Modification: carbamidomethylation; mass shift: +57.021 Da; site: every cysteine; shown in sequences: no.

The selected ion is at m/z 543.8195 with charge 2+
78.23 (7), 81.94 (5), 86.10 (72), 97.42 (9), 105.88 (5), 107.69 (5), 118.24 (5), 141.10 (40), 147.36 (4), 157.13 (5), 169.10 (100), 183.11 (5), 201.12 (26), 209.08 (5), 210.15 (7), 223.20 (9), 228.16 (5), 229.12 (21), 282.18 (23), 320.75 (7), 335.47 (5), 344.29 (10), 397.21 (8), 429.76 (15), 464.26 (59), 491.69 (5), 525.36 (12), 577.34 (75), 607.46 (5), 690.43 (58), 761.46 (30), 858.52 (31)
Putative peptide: LDPAILAAFR (confidence 99%)
Molecular formula: C51H83N13O13
Theoretical neutral mass: 1085.6233 Da
Explained intensity: 83%
Backbone bonds with an ion: 5 of 9
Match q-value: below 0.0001
Source protein: Putative phosphomethylpyrimidine kinase (thiD, A0A060HDX8)
Observed mass: 1085.624 Da
Matched peaks:
78.23 7 n/a
81.94 5 n/a
86.10 72 imm. L/I
97.42 9 n/a
105.88 5 n/a
107.69 5 n/a
118.24 5 n/a
141.10 40 internal PA-CO
147.36 4 n/a
157.13 5 n/a
169.10 100 internal PA
183.11 5 n/a
201.12 26 a2
209.08 5 n/a
210.15 7 n/a
223.20 9 n/a
228.16 5 n/a
229.12 21 b2
282.18 23 internal PAI
320.75 7 n/a
335.47 5 n/a
344.29 10 n/a
397.21 8 b4
429.76 15 y8++
464.26 59 y4
491.69 5 n/a
525.36 12 n/a
577.34 75 y5
607.46 5 n/a
690.43 58 y6
761.46 30 y7
858.52 31 y8

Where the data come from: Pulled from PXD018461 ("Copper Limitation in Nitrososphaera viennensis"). The sample under study is from Nitrososphaera viennensis EN76. Biomass filtered, bead-beating lysis, TRIzol protein extraction, methanol/acetone wash, in-solution Lys-C/trypsin digestion, desalting; 0.5 µg peptides on EASY-Spray C18, label-free DDA HCD on Q Exactive Plus. Experimental condition: strain: EN76; material: cells; treatment: copper limitation (TETA chelator); time: 13 days; extract: TRIzol protein extract. Proteins were digested with trypsin. For these measurements the instrument was Q Exactive Plus. Processing: isotope clusters collapsed and converted to charge 1; other peaks left as measured.